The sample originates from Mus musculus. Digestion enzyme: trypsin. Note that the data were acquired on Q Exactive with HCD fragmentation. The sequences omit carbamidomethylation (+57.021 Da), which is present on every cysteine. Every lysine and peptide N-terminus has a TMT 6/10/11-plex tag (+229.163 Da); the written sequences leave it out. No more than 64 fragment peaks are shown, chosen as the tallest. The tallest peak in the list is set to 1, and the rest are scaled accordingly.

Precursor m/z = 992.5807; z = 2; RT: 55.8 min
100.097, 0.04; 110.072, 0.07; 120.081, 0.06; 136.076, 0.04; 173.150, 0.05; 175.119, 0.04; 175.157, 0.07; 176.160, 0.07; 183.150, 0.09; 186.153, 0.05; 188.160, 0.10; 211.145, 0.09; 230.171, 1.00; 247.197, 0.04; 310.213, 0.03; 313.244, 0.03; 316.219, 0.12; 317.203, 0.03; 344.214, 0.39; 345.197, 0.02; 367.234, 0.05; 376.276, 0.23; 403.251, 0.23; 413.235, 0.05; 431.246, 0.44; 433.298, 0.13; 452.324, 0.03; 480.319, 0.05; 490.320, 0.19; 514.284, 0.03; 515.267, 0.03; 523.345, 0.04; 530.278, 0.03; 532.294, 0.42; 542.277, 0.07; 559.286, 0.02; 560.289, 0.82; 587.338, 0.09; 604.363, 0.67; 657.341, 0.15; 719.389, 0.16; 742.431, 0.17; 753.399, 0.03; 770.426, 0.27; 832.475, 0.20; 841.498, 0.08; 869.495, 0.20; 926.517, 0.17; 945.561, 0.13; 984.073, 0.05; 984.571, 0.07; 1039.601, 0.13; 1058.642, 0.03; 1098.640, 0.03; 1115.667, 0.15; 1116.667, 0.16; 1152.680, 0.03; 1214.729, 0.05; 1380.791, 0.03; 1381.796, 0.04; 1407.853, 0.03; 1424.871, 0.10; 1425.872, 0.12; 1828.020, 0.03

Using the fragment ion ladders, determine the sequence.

The 2+ precursor at m/z 992.5807 corresponds to a neutral mass of 1983.147 Da.

y ions: C-terminus first, starting mass water plus a proton (19.018):
y1 376.276: +357.258 = K(+229.16)
y2 433.298: +57.022 = G
y3 490.320: +57.022 = G
y4 604.363: +114.043 = N
y5 719.389: +115.026 = D
y6 832.475: +113.086 = L/I
y7 945.561: +113.086 = L/I
y8 1058.642: +113.081 = L/I
y9 1115.667: +57.025 = G
y10 1214.729: +99.062 = V
y12 1424.871: +210.142 = a gap that may be L/I + P (this step gives no order)
End of the y ladder to MH+: 559.28 = unidentified residues

Reading the b ions from the N-terminus, with a proton (1.007) as the start:
b1 344.214: +343.207 = N with the terminal +229.16
b2 431.246: +87.032 = S
b3 560.289: +129.043 = E
b4 657.341: +97.052 = P
b5 770.426: +113.085 = L/I
b6 869.495: +99.069 = V
b7 926.517: +57.022 = G
b8 1039.601: +113.084 = L/I
b9 1152.680: +113.079 = L/I
b11 1380.791: +228.111 = a gap that may be D + L/I, or E + V, or M + P (this step gives no order)

Assigned peptide NSEPLVGIILDNGGK, theoretical mass 1983.141 Da. The masses do not tell L from I, so that choice is not read from the ladders.

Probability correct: 99%
Annotated peaks:
183.150,int. PL-CO
211.145,int. PL
230.171,tag ion
310.213,int. PLV
316.219,a1
344.214,b1
367.234,int. PLVG
376.276,y1
403.251,a2
413.235,b2-H2O
431.246,b2
433.298,y2
480.319,int. PLVGI
490.320,y3
532.294,a3
542.277,b3-H2O
560.289,b3
587.338,y4-NH3
604.363,y4
657.341,b4
719.389,y5
742.431,a5
753.399,b5-NH3
770.426,b5
832.475,y6
841.498,a6
869.495,b6
926.517,b7
945.561,y7
984.073,p-NH3++
984.571,p-NH3++ iso1
1039.601,b8
1058.642,y8
1098.640,y9-NH3
1115.667,y9
1116.667,y9 iso1
1152.680,b9
1214.729,y10
1380.791,b11
1381.796,b11 iso1
1407.853,y12-NH3
1424.871,y12
1425.872,y12 iso1